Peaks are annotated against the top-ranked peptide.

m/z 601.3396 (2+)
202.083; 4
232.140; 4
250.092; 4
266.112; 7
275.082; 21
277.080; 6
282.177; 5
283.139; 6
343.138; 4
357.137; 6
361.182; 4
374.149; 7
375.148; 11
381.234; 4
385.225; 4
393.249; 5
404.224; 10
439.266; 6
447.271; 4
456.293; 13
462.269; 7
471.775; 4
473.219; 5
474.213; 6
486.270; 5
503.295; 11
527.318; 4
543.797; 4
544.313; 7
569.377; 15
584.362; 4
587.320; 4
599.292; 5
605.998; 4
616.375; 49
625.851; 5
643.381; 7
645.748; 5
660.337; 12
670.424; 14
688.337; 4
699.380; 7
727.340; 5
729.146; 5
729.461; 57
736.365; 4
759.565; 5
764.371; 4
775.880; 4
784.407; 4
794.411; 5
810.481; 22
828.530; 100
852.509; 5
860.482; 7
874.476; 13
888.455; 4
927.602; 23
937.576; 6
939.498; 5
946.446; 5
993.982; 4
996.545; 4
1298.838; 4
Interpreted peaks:
404.224: y3
503.295: y4
616.375: y5
729.461: y6
828.530: y7
927.602: y8
544.313: y9++
275.082: b2
374.149: b3
473.219: b4
699.380: b6
486.270: y4-NH3
Top hit: NC[Carbamidomethyl]VVLLVTQR, 0.99
Mods: carbamidomethylation on C2; Mass error: -0.2 ppm; Backbone bonds with an ion: 7 of 9; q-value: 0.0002; Protein: Exosome complex component RRP4 (Exosc2, Q8VBV3); Organism: Mus musculus; Measured neutral mass: 1200.665 Da; Order not fixed by the main ion series: T8-R10

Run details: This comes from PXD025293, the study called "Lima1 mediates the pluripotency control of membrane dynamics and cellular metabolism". Origin (species): Mus musculus. The sample: treatment: proximity-dependent biotinylation of Lima1 interactors; extract: anti-biotin antibody enrichment of biotinylated peptides. Proteolysis: trypsin. Note that the instrument was timsTOF Pro. These are deconvoluted peaks, so an ion of higher charge, the precursor included, can appear at its 1+ m/z.